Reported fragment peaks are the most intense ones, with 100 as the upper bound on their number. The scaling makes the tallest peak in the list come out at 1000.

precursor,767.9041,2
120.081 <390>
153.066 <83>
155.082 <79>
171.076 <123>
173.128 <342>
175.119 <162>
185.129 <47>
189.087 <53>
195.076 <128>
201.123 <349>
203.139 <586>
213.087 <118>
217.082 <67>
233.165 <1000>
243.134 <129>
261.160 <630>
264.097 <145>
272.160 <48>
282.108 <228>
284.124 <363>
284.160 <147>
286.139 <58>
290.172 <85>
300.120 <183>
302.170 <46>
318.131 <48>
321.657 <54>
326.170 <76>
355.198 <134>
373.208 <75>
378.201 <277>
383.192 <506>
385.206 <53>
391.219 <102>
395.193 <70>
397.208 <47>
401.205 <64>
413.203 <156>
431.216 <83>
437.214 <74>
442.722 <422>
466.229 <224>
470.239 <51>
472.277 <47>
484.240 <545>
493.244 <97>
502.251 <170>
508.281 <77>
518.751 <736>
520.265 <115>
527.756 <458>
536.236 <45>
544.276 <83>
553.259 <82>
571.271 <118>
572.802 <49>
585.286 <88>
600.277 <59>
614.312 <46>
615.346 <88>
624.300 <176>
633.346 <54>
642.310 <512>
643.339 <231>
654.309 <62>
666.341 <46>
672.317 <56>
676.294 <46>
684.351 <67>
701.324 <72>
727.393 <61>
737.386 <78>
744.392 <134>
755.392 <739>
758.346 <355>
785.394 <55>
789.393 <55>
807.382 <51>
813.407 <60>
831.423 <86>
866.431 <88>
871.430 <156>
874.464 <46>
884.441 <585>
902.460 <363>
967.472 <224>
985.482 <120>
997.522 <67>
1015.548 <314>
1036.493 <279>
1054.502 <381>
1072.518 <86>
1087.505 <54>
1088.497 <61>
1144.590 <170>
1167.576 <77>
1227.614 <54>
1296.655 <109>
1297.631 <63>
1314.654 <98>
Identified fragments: y2 = 203.139, y3 = 290.172, y4 = 391.219, y5 = 520.265, y6 = 633.346, b2 = 261.160, b5 = 544.276, b6 = 643.339, b7 = 744.392, b8 = 831.423, b9 = 902.460, b10 = 1015.548, b11 = 1144.590, y2-H2O = 185.129, y3-H2O = 272.160, y4-H2O = 373.208, y5-H2O = 502.251, b8-H2O = 813.407, b12-H2O = 1227.614, b13-H2O = 1314.654, a2 = 233.165, a6 = 615.346, a9 = 874.464, int(PGE) = 284.124, int(TSL-H2O) = 284.160, int(GEV) = 286.139, int(ETS-H2O) = 300.120, int(TSL) = 302.170, int(ETS) = 318.131, int(PGEV) = 383.192, int(LPGE) = 397.208, int(SAIE) = 401.205, int(IETS) = 431.216, int(PGEVT) = 484.240, int(PGEVTS) = 571.271, F immonium = 120.081
Sequence: FLPGEVTSAIETSLA
Estimated probability: 99%
Modifications: none; Precursor mass error: +0.7 ppm; Bonds covered: 10 of 14; Peptide ends: one end was not made by the enzyme

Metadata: Protease: trypsin. Measured on Q Exactive (HCD).